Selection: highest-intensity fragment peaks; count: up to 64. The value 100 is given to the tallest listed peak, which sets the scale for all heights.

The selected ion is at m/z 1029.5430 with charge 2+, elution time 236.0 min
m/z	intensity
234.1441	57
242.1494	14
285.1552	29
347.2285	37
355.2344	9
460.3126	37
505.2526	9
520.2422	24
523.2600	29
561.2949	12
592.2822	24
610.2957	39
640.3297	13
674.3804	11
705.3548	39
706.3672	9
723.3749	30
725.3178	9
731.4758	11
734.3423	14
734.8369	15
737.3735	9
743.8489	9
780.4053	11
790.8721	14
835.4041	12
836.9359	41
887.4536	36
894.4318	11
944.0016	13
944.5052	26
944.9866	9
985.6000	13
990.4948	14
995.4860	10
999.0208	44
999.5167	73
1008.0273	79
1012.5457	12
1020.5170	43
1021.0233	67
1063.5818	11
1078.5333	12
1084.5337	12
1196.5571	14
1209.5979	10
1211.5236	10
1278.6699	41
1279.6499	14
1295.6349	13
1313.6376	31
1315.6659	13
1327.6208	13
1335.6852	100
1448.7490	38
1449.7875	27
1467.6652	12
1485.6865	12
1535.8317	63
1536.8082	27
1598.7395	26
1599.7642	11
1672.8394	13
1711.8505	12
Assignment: (+43.01)-QLTHSLGGGTGSGMGTLLISK
Certainty: low
Next best: (+43.01)-QLTHSLGGGTGSGMGTLLLSK [low]
The I/L forms fit the peaks equally well.
Precursor neutral mass: 2057.071 Da
Matched peaks (top candidate): y2 +SK = 234.1441; y3 +I = 347.2285; y4 +L = 460.3126; y7 +GTL = 731.4758; y11 = 1063.5818; y14 +GGT = 1278.6699; y15 +G = 1335.6852; y16 +L = 1448.7490; y17 +S = 1535.8317; y18 +H = 1672.8394; y18²⁺ = 836.9359; y19²⁺ +T = 887.4536; y20²⁺ +L = 944.0016; b2 +(+43.01)-QL = 285.1552; b4 +TH = 523.2600; b5 +S = 610.2957; b6 +L = 723.3749; b7 +G = 780.4053; b9 +GG = 894.4318; b10 +T = 995.4860; b13 +GSG = 1196.5571; b14 +M = 1327.6208; b16 +GT = 1485.6865; b17 +L = 1598.7395; b18 +L = 1711.8505; b4-H2O = 505.2526; b5-H2O = 592.2822; b6-H2O = 705.3548; b16-H2O = 1467.6652; b16-H2O²⁺ = 734.3423; b16-NH3²⁺ = 734.8369; b17-H2O²⁺ = 790.8721; precursor-H2O²⁺ = 1020.5170; precursor-NH3²⁺ = 1021.0233; y20²⁺ iso1 = 944.5052

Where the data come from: Sample origin: Homo sapiens. Recorded for this sample: material: cell lysate tryptic digest; method: 1D RP UHPLC-MS/MS, 480 min gradient. Fragmented by HCD.